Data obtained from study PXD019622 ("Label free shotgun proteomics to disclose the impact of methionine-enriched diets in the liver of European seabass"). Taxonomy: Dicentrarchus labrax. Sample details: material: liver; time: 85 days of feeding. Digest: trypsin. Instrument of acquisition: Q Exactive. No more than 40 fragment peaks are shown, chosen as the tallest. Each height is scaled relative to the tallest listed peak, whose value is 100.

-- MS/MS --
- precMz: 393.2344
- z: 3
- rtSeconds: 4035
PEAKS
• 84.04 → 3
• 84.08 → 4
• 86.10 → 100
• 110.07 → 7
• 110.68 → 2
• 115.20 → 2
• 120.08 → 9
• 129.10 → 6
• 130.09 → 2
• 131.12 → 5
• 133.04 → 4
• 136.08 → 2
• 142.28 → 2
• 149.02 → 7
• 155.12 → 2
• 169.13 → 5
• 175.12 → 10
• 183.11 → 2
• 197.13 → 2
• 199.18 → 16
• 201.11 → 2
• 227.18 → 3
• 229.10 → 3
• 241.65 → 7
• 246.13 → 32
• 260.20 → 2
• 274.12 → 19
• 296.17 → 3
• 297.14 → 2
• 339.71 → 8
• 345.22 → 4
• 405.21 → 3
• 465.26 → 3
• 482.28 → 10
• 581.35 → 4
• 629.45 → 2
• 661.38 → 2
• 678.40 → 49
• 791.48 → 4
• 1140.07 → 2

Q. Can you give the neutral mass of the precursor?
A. That works out to 1176.681 Da: (m/z − 1.00728) × 3.

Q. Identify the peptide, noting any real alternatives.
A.
1) ILC[+57.0215]IPVHGLR - very high

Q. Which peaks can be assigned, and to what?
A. 86.10 -> imm(L/I); 110.07 -> imm(H); 133.04 -> imm(C(cam)); 169.13 -> internal-PV-CO; 175.12 -> y1; 197.13 -> internal-PV; 199.18 -> a2; 227.18 -> b2; 241.65 -> y4²⁺; 246.13 -> internal-LC[+57.0215]-CO; 274.12 -> internal-LC[+57.0215]; 339.71 -> y6²⁺; 345.22 -> y3; 465.26 -> y4-NH3; 482.28 -> y4; 581.35 -> y5; 661.38 -> y6-NH3; 678.40 -> y6; 791.48 -> y7

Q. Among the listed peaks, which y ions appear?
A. y1, y3, y4, y5, y6 and y7.